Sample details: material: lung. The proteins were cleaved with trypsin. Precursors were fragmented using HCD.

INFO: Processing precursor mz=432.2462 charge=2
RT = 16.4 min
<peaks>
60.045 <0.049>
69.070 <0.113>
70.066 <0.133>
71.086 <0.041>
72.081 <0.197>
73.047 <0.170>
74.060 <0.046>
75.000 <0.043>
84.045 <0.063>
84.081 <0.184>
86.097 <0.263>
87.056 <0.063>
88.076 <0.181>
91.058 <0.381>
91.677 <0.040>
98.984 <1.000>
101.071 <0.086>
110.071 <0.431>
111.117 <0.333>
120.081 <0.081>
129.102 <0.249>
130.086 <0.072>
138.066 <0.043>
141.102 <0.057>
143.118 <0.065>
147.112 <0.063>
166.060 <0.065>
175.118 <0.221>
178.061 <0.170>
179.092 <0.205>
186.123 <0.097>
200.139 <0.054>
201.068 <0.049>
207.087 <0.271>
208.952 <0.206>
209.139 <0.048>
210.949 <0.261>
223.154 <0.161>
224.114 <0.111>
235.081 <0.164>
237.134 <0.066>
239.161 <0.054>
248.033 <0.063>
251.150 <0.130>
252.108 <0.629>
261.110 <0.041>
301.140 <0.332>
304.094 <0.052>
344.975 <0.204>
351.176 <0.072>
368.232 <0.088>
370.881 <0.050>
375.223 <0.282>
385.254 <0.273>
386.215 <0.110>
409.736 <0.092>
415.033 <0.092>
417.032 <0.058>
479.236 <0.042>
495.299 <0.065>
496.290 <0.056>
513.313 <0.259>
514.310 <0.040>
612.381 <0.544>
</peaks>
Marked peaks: y1 +R = 175.118, y3 +PI = 385.254, y4 +Q = 513.313, y5 +V = 612.381, y6²⁺ +H = 375.223, b2 +(cam)-GH = 252.108, b3 +V = 351.176, b4 +Q = 479.236, y3-NH3 = 368.232, y4-H2O = 495.299, y4-NH3 = 496.290, a1 = 87.056, a2 = 224.114, P immonium = 70.066, V immonium = 72.081, Q-NH3 immonium = 84.045, L/I immonium = 86.097, Q immonium = 101.071, H immonium = 110.071, y4+i = 514.310
Interpretation: (cam)-GHVQPIR (confidence 0.75); else GH(cam)VQPIR (confidence 0.10); else anything else (confidence 0.15)
Neutral mass: 862.478 Da